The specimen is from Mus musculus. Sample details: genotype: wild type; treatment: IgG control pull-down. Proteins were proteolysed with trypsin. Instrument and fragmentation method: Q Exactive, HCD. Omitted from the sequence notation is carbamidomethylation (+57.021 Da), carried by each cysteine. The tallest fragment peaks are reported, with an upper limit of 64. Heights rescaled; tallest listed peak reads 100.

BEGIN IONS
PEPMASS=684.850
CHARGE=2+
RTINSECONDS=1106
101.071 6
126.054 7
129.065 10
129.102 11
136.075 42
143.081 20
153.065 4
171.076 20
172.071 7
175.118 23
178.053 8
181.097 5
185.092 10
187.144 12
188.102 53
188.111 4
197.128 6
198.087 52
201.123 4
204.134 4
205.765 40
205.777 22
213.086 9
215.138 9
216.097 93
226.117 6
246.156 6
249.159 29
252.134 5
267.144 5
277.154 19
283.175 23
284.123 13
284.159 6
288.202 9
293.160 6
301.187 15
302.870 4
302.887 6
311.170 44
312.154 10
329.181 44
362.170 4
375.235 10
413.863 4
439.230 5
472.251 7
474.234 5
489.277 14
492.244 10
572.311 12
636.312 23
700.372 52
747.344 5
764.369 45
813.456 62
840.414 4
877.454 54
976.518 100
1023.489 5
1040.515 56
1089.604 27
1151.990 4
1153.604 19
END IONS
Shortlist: {"NTLYPQM[+31.9898]SKVR": "low, 40%", "anything else": "low, 60%"}
Neutral mass: 1367.685 Da
Annotation:
175.118	y1
877.454	y7
439.230	y7^2+
1040.515	y8
1153.604	y9
216.097	b2
329.181	b3
492.244	b4
1023.489	y8-17
198.087	b2-18
311.170	b3-18
312.154	b3-17
474.234	b4-18
188.102	a2
301.187	a3
187.144	TL-28 internal
197.128	TL-18 internal
215.138	TL internal
226.117	PQ internal
249.159	LY-28 internal
277.154	LY internal
101.071	immonium Q
136.075	immonium Y